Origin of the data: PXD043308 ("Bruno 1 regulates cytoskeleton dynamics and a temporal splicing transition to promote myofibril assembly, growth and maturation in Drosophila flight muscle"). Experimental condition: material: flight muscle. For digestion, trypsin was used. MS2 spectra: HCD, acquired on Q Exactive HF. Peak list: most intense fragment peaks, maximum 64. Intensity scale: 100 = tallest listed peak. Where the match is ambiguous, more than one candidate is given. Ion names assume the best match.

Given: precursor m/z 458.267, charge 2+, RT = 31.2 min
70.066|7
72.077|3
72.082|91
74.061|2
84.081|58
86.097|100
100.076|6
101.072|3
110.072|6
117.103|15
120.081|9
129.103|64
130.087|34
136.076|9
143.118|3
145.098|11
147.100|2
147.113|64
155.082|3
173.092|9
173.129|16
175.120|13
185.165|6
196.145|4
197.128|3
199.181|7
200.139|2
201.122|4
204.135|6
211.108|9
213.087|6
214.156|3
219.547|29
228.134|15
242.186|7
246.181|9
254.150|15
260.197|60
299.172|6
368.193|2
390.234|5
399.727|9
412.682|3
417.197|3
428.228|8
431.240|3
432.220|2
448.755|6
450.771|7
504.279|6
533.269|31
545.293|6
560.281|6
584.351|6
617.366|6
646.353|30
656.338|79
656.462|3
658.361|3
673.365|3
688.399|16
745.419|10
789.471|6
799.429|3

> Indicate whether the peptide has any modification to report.
None.

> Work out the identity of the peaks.
147.113 -> y1 +K; 204.135 -> y2 +G; 390.234 -> y4 +SV; 504.279 -> y5 +N; 617.366 -> y6 +I; 688.399 -> y7 +A; 228.134 -> b2 +VQ; 299.172 -> b3 +A; 129.103 -> y1-H2O; 130.087 -> y1-NH3; 799.429 -> y8-NH3; 399.727 -> y8-H2O^2+; 211.108 -> b2-NH3; 200.139 -> a2; 72.082 -> immonium V; 84.081 -> immonium K-NH3; 86.097 -> immonium L/I; 101.072 -> immonium Q

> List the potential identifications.
VQAINSVGK
P(correct): 99%

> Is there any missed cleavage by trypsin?
Zero.